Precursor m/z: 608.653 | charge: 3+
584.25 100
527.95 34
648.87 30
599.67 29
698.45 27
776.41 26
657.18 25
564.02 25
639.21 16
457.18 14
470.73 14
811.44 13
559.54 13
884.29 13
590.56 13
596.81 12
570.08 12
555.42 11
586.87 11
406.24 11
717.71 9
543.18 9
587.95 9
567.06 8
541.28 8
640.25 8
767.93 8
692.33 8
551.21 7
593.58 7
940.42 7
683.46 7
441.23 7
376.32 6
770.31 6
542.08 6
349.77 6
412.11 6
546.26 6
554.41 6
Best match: [TMT6plex]-VQIQLENLESS[Phospho]VR
Match confidence: 80%
Alternatives: [TMT6plex]-VQIQLENLES[Phospho]SVR (20%)
Organism: Homo sapiens | Precursor neutral mass: 1822.937 Da
Annotated peaks, taking the likeliest candidate: 441.23 y_3; 657.18 y_5; 770.31 y_6; 884.29 y_7; 564.02 y_9++; 457.18 b_2; 698.45 b_4; 811.44 b_5; 940.42 b_6; 470.73 b_6++; 527.95 b_7++; 584.25 b_8++; 648.87 b_9++; 692.33 b_10++; 683.46 b_10-H2O++

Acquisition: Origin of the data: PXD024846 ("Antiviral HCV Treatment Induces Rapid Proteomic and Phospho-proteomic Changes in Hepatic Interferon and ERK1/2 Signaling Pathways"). The origin of the sample is Homo sapiens. The study asks how the liver proteome and phosphoproteome change when chronic hepatitis C is treated with direct-acting antivirals. Paired liver biopsies from 8 patients, taken before and immediately after treatment, were TMT-labelled and analysed for global proteins and phosphopeptides. Recorded for this sample: material: liver biopsy; clinical group: chronic hepatitis C virus infection; treatment: before and after direct-acting antiviral therapy mixed in TMT plex. Instrument: Orbitrap Fusion. Fragment masses are of low resolution, good to about 0.5 m/z.